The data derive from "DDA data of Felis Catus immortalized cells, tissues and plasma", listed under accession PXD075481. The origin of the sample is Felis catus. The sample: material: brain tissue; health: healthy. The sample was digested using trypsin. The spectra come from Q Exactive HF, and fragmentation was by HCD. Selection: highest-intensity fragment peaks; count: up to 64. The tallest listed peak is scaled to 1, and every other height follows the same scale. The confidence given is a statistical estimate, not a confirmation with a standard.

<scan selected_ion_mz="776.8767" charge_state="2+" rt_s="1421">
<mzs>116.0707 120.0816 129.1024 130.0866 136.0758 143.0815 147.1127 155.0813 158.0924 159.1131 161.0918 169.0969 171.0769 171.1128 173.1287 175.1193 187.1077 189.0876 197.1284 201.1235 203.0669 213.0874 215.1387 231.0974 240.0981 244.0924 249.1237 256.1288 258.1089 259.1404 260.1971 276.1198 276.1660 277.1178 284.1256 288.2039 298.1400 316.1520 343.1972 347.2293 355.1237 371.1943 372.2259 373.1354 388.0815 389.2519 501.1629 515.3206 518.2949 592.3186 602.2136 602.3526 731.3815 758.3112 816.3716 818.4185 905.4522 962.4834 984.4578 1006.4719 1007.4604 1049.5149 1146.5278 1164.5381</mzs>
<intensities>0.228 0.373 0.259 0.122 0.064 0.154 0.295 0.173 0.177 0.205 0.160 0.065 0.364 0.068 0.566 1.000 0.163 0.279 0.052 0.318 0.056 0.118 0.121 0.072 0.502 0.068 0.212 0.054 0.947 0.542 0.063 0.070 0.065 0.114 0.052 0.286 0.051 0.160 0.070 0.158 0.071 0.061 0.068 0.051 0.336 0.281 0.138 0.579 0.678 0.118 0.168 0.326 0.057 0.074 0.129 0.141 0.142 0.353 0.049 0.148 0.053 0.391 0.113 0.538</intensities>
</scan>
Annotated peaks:
| m/z | ion |
|---|---|
| 129.1024 | y1-H2O |
| 130.0866 | y1-NH3 |
| 147.1127 | y1 |
| 161.0918 | a2 |
| 171.0769 | b2-H2O |
| 189.0876 | b2 |
| 256.1288 | internal SPA |
| 258.1089 | b3-H2O |
| 260.1971 | y2 |
| 276.1198 | b3 |
| 298.1400 | internal SID-H2O |
| 316.1520 | internal SID |
| 347.2293 | y3 |
| 371.1943 | b4-H2O |
| 515.3206 | y5 |
| 602.3526 | y6 |
| 818.4185 | y8 |
| 905.4522 | y9 |
| 962.4834 | y10 |
| 1049.5149 | y11 |
| 1146.5278 | y12-H2O |
| 1164.5381 | y12 |
Top hit: STSIDSGSSESPASLK, confident
Calculated mass: 1551.7264 Da | Precursor mass error: +8.0 ppm | Share of listed intensity explained: 40% | Cleavages seen: 12 of 15 | Protein match: Intersectin 1 (ITSN1, A0ABI7YSG7) | Position in protein: 976-991 | Measured neutral mass: 1551.739 Da